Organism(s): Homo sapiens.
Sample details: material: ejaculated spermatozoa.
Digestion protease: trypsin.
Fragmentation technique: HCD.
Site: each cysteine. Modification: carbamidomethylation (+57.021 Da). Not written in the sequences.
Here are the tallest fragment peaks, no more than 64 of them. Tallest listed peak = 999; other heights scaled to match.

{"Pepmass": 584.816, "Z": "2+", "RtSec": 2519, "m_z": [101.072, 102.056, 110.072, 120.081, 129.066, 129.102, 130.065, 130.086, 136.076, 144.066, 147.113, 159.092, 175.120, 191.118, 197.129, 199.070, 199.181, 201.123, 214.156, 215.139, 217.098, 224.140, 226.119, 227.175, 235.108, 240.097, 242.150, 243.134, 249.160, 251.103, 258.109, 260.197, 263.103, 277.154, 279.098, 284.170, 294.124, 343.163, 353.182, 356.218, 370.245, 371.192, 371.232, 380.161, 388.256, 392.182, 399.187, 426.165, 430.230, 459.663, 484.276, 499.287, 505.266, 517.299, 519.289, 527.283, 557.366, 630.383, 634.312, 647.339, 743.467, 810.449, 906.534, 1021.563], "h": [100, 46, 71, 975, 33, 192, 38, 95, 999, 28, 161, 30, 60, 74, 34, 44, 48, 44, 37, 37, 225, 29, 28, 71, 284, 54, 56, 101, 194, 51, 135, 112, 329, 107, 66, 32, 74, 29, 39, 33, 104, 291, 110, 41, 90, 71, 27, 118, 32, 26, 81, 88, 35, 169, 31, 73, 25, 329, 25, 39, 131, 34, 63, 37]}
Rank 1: FN[+0.9840]YIIEQIK [80%]; FN[+0.9840]YLLEQLK [15%]
Leucine and isoleucine cannot be told apart here.
Fragment annotation for the first candidate:
  101.07 immonium Q
  102.06 immonium E
  120.08 immonium F
  129.10 y1-H2O
  130.09 y1-NH3
  136.08 immonium Y
  147.11 y1
  199.18 internal II-CO
  214.16 internal QI-CO
  215.14 internal IE-CO
  227.18 internal II
  235.11 a2
  240.10 internal EQ-H2O
  242.15 internal QI
  243.13 internal IE
  249.16 internal YI-CO
  251.10 internal N[+0.9840]Y-CO
  258.11 internal EQ
  260.20 y2
  263.10 b2
  277.15 internal YI
  279.10 internal N[+0.9840]Y
  353.18 internal IEQ-H2O
  356.22 internal IIE
  370.25 y3-H2O
  371.19 internal IEQ
  371.23 y3-NH3
  388.26 y3
  392.18 internal N[+0.9840]YI
  426.17 b3
  484.28 internal IIEQ
  499.29 y4-H2O
  505.27 internal N[+0.9840]YII
  517.30 y4
  630.38 y5
  743.47 y6
  906.53 y7
  1021.56 y8